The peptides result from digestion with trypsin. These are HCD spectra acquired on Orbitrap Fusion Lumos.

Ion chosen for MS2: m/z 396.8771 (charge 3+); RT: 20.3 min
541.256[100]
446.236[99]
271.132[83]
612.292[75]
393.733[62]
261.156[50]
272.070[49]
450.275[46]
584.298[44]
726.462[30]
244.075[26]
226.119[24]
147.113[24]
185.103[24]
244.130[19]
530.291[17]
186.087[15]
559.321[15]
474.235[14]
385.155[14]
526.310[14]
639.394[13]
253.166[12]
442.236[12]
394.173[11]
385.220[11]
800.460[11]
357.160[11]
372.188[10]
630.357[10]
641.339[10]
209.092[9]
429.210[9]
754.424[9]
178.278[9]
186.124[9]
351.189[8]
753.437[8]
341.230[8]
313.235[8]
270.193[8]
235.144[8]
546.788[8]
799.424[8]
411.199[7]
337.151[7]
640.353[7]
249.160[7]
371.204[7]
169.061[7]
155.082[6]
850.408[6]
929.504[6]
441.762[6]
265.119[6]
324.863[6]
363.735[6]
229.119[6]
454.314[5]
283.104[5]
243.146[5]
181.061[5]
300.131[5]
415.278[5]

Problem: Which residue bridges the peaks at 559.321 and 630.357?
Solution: Between the peaks lies a gap of 71.036, matching alanine (A), for which the residue mass is 71.037.

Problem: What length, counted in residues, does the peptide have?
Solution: The peptide has 10 residues.

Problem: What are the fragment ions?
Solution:
147.113 → y1 +K
261.156 → y2 +N
446.236 → y4 +GQ
559.321 → y5 +L
630.357 → y6 +A
393.733 → y7^2 +R
450.275 → y8^2 +I
530.291 → y9^2 +C[Carbamidomethyl]
243.146 → y2-H2O
244.130 → y2-NH3
371.204 → y3-H2O
372.188 → y3-NH3
429.210 → y4-NH3
385.220 → y7-NH3^2
441.762 → y8-NH3^2
272.070 → b2-H2O
385.155 → b3-H2O
541.256 → b4-H2O
271.132 → b4-H2O^2
612.292 → b5-H2O
186.087 → internal GQ
270.193 → internal IR
300.131 → internal GQN
341.230 → internal IRA
454.314 → internal IRAL

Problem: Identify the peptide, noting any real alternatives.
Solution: EC[Carbamidomethyl]IRALGQNK, 0.99